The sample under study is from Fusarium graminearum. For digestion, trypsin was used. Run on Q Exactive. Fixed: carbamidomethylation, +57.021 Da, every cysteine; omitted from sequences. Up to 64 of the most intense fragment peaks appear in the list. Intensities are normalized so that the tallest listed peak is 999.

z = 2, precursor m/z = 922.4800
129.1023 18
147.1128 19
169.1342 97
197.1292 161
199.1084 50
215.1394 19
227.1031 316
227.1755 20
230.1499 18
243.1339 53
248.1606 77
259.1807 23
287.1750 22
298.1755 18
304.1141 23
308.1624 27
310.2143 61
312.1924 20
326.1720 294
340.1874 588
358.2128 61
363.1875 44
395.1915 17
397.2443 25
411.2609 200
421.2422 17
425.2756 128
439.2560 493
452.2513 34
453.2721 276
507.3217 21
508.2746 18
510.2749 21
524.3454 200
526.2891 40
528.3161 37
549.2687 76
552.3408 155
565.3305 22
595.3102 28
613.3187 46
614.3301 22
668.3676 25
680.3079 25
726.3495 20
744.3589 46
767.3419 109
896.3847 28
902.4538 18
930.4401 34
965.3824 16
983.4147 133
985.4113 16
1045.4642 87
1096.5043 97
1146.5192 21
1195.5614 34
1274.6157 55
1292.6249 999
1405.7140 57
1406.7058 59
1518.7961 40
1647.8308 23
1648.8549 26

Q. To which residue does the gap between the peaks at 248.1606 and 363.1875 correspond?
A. The separation is 115.0269, consistent with aspartate (D) at residue mass 115.0269.

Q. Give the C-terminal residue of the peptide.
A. K, lysine.

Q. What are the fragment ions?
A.
y1	147.1128
y2	248.1606
y3	363.1875
y4	549.2687
y5	680.3079
y6	767.3419
y7	896.3847
y8	983.4147
y9	1096.5043
y10	1195.5614
y11	1292.6249
y12	1405.7140
y13	1518.7961
y14	1647.8308
b2	197.1292
b3	326.1720
b4	439.2560
b5	552.3408
y1-H2O	129.1023
y2-H2O	230.1499
y11-H2O	1274.6157
b3-H2O	308.1624
b4-H2O	421.2422
a2	169.1342
a3	298.1755
a4	411.2609
a5	524.3454
internal-PE-CO	199.1084
internal-EL-CO	215.1394
internal-PE	227.1031
internal-LI	227.1755
internal-EL	243.1339
internal-SES	304.1141
internal-IPV	310.2143
internal-PEL	340.1874
internal-PVIS	397.2443
internal-PELI	453.2721
internal-PVISE	526.2891
internal-PVISES	613.3187
y12 isotope	1406.7058

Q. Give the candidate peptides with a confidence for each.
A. VPELIPVISESMWDTK
Conf.: very strong
Alternatives: none

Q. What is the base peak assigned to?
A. The peak at m/z 1292.6249 is y11: the last 11 residues (PVISESMWDTK), charge 1+.

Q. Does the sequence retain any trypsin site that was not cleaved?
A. There are none.

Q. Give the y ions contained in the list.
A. y1, y2, y3, y4, y5, y6, y7, y8, y9, y10, y11, y12, y13 and y14.